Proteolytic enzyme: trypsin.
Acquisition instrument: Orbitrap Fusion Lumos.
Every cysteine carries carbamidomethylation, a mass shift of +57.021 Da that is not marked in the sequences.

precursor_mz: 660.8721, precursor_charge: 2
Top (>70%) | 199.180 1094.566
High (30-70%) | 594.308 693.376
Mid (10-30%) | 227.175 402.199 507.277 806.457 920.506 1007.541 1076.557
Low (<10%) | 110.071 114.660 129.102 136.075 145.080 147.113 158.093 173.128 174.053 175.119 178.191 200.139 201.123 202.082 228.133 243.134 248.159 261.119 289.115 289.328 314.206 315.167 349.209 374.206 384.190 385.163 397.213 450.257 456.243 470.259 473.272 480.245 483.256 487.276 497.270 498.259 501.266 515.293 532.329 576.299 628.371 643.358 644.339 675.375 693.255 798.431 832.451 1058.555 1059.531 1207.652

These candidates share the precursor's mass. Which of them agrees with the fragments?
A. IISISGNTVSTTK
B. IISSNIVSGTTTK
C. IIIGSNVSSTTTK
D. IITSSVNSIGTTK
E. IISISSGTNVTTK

B (IISSNIVSGTTTK). The counts of b and y ions that match are 8 for A, 15 for B, 7 for C, 7 for D and 8 for E.

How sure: very strong, 99%
Marked peaks:
  129.102 y1-18
  147.113 y1
  173.128 int. IS-28
  199.180 a2
  200.139 int. NI-28
  201.123 int. IS
  202.082 int. SN
  227.175 b2
  228.133 int. NI
  248.159 y2
  289.115 int. SSN
  314.206 b3
  315.167 int. SNI
  349.209 y3
  402.199 int. ISSN
  450.257 y4
  497.270 b5-18
  498.259 b5-17
  507.277 y5
  576.299 y6-18
  594.308 y6
  628.371 b6
  675.375 y7-18
  693.376 y7
  806.457 y8
  920.506 y9
  1007.541 y10
  1076.557 y11-18
  1094.566 y11
  1207.652 y12